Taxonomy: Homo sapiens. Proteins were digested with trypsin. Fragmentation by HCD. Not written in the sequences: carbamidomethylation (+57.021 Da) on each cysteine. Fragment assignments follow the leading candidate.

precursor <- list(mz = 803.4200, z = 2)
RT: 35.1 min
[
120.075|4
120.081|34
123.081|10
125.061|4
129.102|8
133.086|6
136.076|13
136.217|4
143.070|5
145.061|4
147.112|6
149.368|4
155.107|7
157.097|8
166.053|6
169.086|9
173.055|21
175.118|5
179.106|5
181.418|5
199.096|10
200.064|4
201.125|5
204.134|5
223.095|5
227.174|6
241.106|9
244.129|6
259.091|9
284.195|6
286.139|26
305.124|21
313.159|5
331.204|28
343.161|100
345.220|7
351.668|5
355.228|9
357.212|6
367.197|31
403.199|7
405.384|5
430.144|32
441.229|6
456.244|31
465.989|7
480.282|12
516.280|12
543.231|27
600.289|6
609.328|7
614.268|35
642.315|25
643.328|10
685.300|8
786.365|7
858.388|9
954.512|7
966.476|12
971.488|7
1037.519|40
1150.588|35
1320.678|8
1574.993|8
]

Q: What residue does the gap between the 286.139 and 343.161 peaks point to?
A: gap=57.022; residue=glycine (G); residue mass=57.021

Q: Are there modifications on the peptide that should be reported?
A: Yes, this peptide has carbamylation on the N-terminus.

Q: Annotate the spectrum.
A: [(343.161, "b_3"), (1037.519, "y_9"), (1150.588, "y_10"), (456.244, "b_4"), (367.197, "y_3"), (286.139, "b_2"), (173.055, "b_1"), (136.076, "Imm-Y"), (480.282, "y_4"), (966.476, "y_8"), (129.102, "y_1-H2O"), (609.328, "y_5"), (284.195, "internal IGL"), (147.112, "y_1"), (227.174, "internal LL"), (204.134, "y_2"), (145.061, "a_1")]

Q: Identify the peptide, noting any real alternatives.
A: {"[Carbamyl]-EIGLLADEIEIYGK": "99%"}

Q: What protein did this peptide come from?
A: Monofunctional C1-tetrahydrofolate synthase, mitochondrial (MTHFD1L, Q6UB35), residues 380 to 393.

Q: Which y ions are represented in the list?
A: y1, y2, y3, y4, y5, y8, y9 and y10.

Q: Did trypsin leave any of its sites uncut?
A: It has none.

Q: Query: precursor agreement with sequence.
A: Using the theoretical m/z of 803.4222, one obtains an error of -2.7 ppm.